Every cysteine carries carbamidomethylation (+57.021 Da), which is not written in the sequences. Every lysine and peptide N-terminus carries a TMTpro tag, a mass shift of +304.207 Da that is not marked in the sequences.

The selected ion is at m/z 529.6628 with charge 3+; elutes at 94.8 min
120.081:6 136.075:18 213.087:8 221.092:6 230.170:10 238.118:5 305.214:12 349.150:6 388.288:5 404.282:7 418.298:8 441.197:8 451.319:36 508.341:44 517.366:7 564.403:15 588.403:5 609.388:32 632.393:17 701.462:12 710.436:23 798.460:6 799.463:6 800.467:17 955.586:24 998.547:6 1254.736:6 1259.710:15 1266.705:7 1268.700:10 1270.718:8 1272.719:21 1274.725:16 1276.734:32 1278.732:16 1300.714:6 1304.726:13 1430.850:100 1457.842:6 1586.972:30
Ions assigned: no ion series assigned
Match: unassigned
Observed mass: 1585.967 Da

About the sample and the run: The sample derives from Mus musculus. The digesting enzyme was trypsin. MS used: Orbitrap Fusion Lumos.